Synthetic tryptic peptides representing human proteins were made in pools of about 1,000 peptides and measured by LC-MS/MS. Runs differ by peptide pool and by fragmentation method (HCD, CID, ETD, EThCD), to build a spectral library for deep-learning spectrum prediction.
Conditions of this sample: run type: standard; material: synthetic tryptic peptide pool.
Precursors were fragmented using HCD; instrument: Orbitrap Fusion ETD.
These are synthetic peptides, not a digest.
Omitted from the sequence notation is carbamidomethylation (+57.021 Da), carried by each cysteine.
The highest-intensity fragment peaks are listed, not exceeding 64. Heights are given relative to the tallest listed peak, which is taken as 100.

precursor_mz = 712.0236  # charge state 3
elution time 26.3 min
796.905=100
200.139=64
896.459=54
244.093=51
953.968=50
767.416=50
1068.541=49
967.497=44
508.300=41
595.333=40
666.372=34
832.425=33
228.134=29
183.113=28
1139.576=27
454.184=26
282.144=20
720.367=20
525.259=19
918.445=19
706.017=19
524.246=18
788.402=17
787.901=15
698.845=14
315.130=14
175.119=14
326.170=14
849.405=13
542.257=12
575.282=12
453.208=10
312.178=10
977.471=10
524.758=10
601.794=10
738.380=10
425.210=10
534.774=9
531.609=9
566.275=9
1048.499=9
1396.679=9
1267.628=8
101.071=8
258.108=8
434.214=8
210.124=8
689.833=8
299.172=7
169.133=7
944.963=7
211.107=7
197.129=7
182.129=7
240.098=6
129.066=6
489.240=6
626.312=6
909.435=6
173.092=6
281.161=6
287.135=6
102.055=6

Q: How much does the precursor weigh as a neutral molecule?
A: The value is 2133.049 Da, the product of (m/z − 1.00728) and 3.

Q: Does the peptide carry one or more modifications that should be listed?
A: No modification to report.

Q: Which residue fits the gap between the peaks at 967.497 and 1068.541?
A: Gap 101.044: threonine (T), residue mass 101.048.

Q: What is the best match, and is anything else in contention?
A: QVAGDAPVEQATAETASPVHR
Estimated confidence: firm, 99%
Alternatives: none close

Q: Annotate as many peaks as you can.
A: y15++ 796.905, a2 200.139, y8 896.459, AGD internal 244.093, y19++ 953.968, y7 767.416, y10 1068.541, y9 967.497, y4 508.300, y5 595.333, y6 666.372, y16++ 832.425, b2 228.134, y11 1139.576, b3-NH3 282.144, b8-H2O 720.367, y18++ 918.445, precursor-H2O+++ 706.017, b6-H2O 524.246, y15-H2O++ isotope 788.402, y15-H2O++ 787.901, y13++ 698.845, AGDA internal 315.130, y1 175.119, PVE internal 326.170, b9-H2O 849.405, b6 542.257, b5-H2O 453.208, y2 312.178, b10-H2O 977.471, b8 738.380, y10++ 534.774, b11-H2O 1048.499, y13 1396.679, a1 101.071, EQ internal 258.108, b2-H2O 210.124, y13-H2O++ 689.833, b3 299.172, PV-CO internal 169.133, y19-H2O++ 944.963, b2-NH3 211.107, PV internal 197.129, EQ-H2O internal 240.098, AG internal 129.066, PVEQAT internal 626.312, y18-H2O++ 909.435, AT internal 173.092, b3-H2O 281.161, Imm-E 102.055

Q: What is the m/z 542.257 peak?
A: You are looking at b6 at m/z 542.257, which corresponds to the first 6 residues (QVAGDA), charge 1+.

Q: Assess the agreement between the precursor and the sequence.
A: m/z calculated: 712.0223. Resulting error: +1.8 ppm.

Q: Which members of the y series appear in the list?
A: y1, y2, y4, y5, y6, y7, y8, y9, y10, y11, y13, y15, y16, y18 and y19.

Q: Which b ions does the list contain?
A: b2, b3, b6 and b8.